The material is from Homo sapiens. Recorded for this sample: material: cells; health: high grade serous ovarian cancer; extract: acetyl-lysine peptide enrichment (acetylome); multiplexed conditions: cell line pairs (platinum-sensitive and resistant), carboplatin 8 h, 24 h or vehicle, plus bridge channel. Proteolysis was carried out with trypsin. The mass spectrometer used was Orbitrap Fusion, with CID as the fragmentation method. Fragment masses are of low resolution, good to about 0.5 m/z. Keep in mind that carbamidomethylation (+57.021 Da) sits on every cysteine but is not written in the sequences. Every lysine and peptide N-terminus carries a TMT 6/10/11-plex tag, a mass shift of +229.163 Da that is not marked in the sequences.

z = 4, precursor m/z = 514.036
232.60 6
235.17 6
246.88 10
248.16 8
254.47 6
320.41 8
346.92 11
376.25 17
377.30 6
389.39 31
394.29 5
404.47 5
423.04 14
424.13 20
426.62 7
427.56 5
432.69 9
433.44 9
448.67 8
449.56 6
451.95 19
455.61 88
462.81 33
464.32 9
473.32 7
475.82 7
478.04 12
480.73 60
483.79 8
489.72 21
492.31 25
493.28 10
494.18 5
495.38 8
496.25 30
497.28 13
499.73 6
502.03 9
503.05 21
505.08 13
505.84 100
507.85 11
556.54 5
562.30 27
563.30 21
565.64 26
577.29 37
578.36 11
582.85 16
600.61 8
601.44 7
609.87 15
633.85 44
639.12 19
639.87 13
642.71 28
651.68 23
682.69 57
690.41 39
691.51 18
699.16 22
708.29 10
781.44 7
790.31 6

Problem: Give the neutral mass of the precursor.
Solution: Neutral mass: 2052.115 Da; formula: (m/z − 1.00728) × 4.

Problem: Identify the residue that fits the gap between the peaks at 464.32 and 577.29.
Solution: A gap of 112.97 fits leucine or isoleucine (L/I), residue mass 113.08.

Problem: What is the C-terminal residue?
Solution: It is histidine (H).

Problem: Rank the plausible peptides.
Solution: YALLPHLYTLFHQAH
Conf.: firm

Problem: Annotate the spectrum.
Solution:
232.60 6 unassigned
235.17 6 unassigned
246.88 10 unassigned
248.16 8 unassigned
254.47 6 unassigned
320.41 8 unassigned
346.92 11 unassigned
376.25 17 unassigned
377.30 6 unassigned
389.39 31 unassigned
394.29 5 unassigned
404.47 5 unassigned
423.04 14 unassigned
424.13 20 unassigned
426.62 7 unassigned
427.56 5 unassigned
432.69 9 unassigned
433.44 9 unassigned
448.67 8 unassigned
449.56 6 unassigned
451.95 19 unassigned
455.61 88 y11+++
462.81 33 b6++
464.32 9 b2+
473.32 7 unassigned
475.82 7 unassigned
478.04 12 unassigned
480.73 60 unassigned
483.79 8 unassigned
489.72 21 unassigned
492.31 25 y4+
493.28 10 y4+ iso1
494.18 5 unassigned
495.38 8 unassigned
496.25 30 unassigned
497.28 13 unassigned
499.73 6 unassigned
502.03 9 unassigned
503.05 21 unassigned
505.08 13 unassigned
505.84 100 unassigned
507.85 11 unassigned
556.54 5 unassigned
562.30 27 unassigned
563.30 21 unassigned
565.64 26 y9++
577.29 37 b3+
578.36 11 b3+ iso1
582.85 16 unassigned
600.61 8 unassigned
601.44 7 unassigned
609.87 15 unassigned
633.85 44 y10++
639.12 19 y5+
639.87 13 unassigned
642.71 28 unassigned
651.68 23 b9++
682.69 57 y11++
690.41 39 b4+
691.51 18 b4+ iso1
699.16 22 unassigned
708.29 10 unassigned
781.44 7 b11++
790.31 6 unassigned

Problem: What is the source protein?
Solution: Lysosomal alpha-glucosidase (GAA, P10253), residues 703 to 717.

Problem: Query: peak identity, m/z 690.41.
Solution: It is b4+ at m/z 690.41: the first 4 residues (YALL), charge 1+.